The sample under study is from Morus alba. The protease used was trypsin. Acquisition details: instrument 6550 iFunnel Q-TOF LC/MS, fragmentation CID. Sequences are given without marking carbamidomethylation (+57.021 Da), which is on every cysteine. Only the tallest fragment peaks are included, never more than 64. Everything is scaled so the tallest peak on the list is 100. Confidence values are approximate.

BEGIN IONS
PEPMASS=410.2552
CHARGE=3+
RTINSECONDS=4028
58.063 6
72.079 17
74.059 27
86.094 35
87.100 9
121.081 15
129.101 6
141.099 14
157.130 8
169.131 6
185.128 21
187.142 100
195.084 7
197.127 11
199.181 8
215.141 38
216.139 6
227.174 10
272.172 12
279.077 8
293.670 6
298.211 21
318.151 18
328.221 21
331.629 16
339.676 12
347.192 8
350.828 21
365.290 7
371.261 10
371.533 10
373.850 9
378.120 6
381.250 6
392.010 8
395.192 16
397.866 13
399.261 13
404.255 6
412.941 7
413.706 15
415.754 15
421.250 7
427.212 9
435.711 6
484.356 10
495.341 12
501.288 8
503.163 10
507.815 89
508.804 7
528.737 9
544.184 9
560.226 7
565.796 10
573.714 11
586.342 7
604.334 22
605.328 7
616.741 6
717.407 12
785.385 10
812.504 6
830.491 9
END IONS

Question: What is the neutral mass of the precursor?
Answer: 1227.744 Da, found by subtracting 1.00728 from the m/z and multiplying the difference by 3.

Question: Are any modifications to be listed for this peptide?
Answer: No, nothing to report.

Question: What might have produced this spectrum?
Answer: TLLALIEEAKK
Reliability: very strong

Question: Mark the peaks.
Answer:
ion	m/z
y1²⁺	74.06
y5	604.33
y6	717.41
y7	830.49
y7²⁺	415.75
y9²⁺	507.82
b2	215.14
b3	328.22
b4	399.26
y1-H2O	129.10
b2-H2O	197.13
b4-H2O	381.25
a2	187.14
precursor-H2O³⁺	404.26
int(LA)	185.13
int(LL-CO)	199.18
int(LL)	227.17
int(LLA)	298.21
imm. L/I	86.09

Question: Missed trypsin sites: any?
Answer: Count: 1. Location: after K10.

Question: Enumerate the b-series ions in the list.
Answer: b2, b3 and b4.

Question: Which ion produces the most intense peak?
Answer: m/z 187.142, ion a2, the first 2 residues (TL), charge 1+, minus CO.

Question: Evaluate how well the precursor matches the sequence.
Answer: The calculated m/z comes out at 410.2552, for an error of -0.1 ppm.